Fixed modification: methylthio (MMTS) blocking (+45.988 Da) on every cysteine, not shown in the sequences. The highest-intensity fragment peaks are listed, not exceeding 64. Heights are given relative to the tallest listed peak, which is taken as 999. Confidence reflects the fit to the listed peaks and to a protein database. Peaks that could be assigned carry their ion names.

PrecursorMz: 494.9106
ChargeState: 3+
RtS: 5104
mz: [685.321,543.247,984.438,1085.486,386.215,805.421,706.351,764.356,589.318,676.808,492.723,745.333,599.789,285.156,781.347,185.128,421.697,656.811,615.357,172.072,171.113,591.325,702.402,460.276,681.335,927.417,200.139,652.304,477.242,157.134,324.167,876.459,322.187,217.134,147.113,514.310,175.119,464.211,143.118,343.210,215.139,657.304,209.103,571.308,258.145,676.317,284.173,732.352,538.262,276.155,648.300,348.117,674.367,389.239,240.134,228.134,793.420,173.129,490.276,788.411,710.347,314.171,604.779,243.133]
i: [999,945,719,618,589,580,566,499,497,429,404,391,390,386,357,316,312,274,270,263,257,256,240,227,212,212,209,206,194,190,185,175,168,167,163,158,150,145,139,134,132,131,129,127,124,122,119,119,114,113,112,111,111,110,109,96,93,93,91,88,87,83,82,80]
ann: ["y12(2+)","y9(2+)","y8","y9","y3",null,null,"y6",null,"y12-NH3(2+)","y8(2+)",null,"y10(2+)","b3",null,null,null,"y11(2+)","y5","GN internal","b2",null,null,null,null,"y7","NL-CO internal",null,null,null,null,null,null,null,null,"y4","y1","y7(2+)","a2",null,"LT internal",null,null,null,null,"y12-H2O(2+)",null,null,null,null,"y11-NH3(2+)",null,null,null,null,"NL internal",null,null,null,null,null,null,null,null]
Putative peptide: IGNLTGYCTKPNR - 99%
Molecular formula: C62H103N19O19S2
Monoisotopic mass: 1481.7119 Da
Explained intensity: 53%
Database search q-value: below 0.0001
Protein match: Guanine nucleotide-binding protein-like 3-like protein (Gnl3l, Q6PGG6)
Residues: 477-489
Organism: Mus musculus
Precursor neutral mass: 1481.710 Da
Residues whose order the peaks leave open: P11-N12

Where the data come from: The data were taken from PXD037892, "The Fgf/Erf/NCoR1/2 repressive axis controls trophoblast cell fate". Sample species: Mus musculus. Conditions of this sample: strain: TSGFP trophoblast stem cell line; material: trophoblast stem cells; genotype: Tbl1x-3xFlag overexpression; treatment: PD0325901; dose: 3 µM; extract: anti-FLAG co-immunoprecipitation of nuclear extract, on-bead digest; method: Orbitrap Fusion Lumos. Peptides were produced with trypsin as the protease. Acquired with HCD fragmentation.